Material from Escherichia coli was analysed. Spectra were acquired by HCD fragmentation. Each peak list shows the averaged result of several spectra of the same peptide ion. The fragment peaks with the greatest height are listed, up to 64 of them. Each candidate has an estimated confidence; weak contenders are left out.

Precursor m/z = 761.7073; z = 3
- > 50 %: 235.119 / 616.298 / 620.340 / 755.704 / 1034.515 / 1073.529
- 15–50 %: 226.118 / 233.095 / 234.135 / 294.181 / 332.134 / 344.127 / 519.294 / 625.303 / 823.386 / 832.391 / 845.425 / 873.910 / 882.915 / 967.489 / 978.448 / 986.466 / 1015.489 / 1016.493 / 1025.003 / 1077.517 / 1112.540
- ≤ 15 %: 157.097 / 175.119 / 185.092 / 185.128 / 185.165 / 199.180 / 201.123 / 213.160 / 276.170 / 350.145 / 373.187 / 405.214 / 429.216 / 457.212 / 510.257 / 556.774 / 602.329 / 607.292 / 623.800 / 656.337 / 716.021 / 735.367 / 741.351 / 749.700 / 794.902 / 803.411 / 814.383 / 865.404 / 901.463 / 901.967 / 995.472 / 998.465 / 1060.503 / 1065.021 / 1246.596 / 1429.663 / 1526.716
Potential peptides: {"HPDMLTSVRPN(deam)GLEDTPQFK": 0.99}
Chemical formula: C99H155N27O33S
Calculated monoisotopic mass: 2282.1001 Da
Protein match: Multidrug efflux pump subunit AcrB (acrB, P31224)
Species: Escherichia coli
Residues whose order the peaks leave open: S7-R9, P10-N11, G12-E14, P17-Q18, F19-K20
Annotated peaks:
226.118 int. PQ
235.119 b2
276.170 y2-H2O
294.181 y2
332.134 b3-H2O
344.127 int. PDM
350.145 b3
373.187 int. PQF
405.214 y3-NH3
457.212 int. PDML
510.257 b9-H2O^2+
519.294 y4
602.329 y5-H2O
616.298 b11-H2O^2+
620.340 y5
623.800 y11^2+
625.303 b11^2+
716.021 y19^3+
735.367 y6
755.704 precursor-H2O^3+
794.902 y14^2+
823.386 b15-H2O^2+
832.391 b15^2+
845.425 y15^2+
873.910 b16-H2O^2+
882.915 b16^2+
901.967 y16^2+
967.489 y17^2+
986.466 b18-H2O^2+
995.472 b18^2+
1025.003 y18^2+
1034.515 y9
1065.021 y19-NH3^2+
1073.529 y19^2+
1246.596 y11